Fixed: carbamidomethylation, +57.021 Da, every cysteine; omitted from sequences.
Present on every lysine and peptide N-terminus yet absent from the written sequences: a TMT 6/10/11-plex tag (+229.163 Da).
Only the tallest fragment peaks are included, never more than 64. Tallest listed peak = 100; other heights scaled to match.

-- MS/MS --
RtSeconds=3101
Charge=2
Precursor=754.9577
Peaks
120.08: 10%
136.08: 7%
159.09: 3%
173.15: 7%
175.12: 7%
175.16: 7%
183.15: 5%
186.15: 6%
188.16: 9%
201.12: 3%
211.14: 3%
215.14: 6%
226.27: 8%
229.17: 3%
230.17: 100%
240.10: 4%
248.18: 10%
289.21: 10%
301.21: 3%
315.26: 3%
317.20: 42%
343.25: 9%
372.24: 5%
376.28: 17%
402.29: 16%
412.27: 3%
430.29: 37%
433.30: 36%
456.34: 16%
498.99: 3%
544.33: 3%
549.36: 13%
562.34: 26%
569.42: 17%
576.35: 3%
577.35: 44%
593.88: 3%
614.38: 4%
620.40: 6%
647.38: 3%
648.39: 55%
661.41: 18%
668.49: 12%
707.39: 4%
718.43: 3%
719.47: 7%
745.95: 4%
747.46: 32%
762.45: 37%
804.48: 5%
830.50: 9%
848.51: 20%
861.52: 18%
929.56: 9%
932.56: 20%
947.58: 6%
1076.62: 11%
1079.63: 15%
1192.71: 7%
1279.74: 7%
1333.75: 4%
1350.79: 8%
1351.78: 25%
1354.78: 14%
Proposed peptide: SLFAVTVEGK (high, 99%)
PTMs: only the fixed ones; Monoisotopic mass: 1507.9016 Da; From protein: E3 ubiquitin-protein ligase HERC2 (HERC2, O95714); Position in protein: 3003-3012; Species: Homo sapiens; Precursor neutral mass: 1507.901 Da
Fragment matches: 376.28 y1 | 433.30 y2 | 562.34 y3 | 661.41 y4 | 762.45 y5 | 861.52 y6 | 932.56 y7 | 1079.63 y8 | 1192.71 y9 | 317.20 b1 | 430.29 b2 | 577.35 b3 | 648.39 b4 | 747.46 b5 | 848.51 b6 | 947.58 b7 | 1076.62 b8 | 544.33 y3-H2O | 412.27 b2-H2O | 830.50 b6-H2O | 929.56 b7-H2O | 289.21 a1 | 402.29 a2 | 549.36 a3 | 620.40 a4 | 719.47 a5 | 745.95 p-H2O++ | 201.12 internal-VT | 120.08 imm. F | 230.17 cleaved tag

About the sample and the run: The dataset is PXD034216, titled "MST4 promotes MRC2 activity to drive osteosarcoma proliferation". Source organism: Homo sapiens. Protease for the digest: trypsin. Spectra were acquired by HCD fragmentation; the instrument was Orbitrap Fusion.